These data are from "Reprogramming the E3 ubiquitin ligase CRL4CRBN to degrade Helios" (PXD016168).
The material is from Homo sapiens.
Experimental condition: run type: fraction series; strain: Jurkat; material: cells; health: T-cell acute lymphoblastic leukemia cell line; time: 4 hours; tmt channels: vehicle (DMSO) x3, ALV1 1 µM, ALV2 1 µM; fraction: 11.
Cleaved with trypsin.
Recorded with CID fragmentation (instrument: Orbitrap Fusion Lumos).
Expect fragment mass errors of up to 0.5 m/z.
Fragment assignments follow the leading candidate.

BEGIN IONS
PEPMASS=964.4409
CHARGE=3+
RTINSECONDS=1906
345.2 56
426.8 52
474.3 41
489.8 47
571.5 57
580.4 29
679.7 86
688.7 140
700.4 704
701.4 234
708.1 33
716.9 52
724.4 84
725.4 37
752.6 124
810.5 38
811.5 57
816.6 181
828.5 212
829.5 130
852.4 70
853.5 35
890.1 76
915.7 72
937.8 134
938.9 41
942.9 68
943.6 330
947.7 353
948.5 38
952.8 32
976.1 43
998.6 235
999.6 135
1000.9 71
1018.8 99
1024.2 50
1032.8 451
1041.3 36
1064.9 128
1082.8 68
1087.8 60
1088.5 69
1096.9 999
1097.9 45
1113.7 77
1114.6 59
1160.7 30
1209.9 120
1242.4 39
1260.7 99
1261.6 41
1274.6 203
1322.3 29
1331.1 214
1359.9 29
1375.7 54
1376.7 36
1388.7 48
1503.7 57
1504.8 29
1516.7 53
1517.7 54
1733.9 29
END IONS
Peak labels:
m/z 474.3: y4
m/z 700.4: y6 +PE
m/z 828.5: y7 +Q
m/z 998.6: y9 +GI
m/z 1113.7: y10 +N(deam)
m/z 1260.7: y11 +M(ox)
m/z 1388.7: y12 +Q
m/z 1516.7: y14 +GA
m/z 948.5: y17^2 +YSE
m/z 724.4: b4
m/z 852.4: b5 +Q
m/z 426.8: b5^2
m/z 580.4: b8^2 +GSY
m/z 1375.7: b10 +SE
m/z 688.7: b10^2
m/z 716.9: b11^2 +G
m/z 1503.7: b12 +A
m/z 752.6: b12^2
m/z 816.6: b13^2 +Q
m/z 890.1: b14^2 +M(ox)
m/z 947.7: b15^2 +N(deam)
m/z 976.1: b16^2 +G
m/z 1032.8: b17^2 +I
m/z 1096.9: b18^2 +Q
m/z 1209.9: b20^2 +PE
m/z 1331.1: b22^2 +EI
m/z 810.5: y7-H2O
m/z 701.4: y6 isotope
m/z 725.4: b4 isotope
m/z 829.5: y7 isotope
m/z 853.5: b5 isotope
m/z 999.6: y9 isotope
m/z 1114.6: y10 isotope
m/z 1261.6: y11 isotope
m/z 1376.7: b10 isotope
m/z 1504.8: b12 isotope
m/z 1517.7: y14 isotope
Possible sequences: {"(tmt)-DNQHQGSYSEGAQM(ox)N(deam)GIQPEEIGR": 0.98}
PTMs: a TMT 6/10/11-plex tag on the N-terminus, oxidation on M14 and deamidation on N15
Elemental formula: C115[13C]4H184N35[15N]O46S
Theoretical neutral mass: 2890.2991 Da
Mass error: +0.6 ppm
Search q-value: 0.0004
From protein: General vesicular transport factor p115 (USO1, O60763)
Protein positions: 711-734
Neutral mass: 2890.301 Da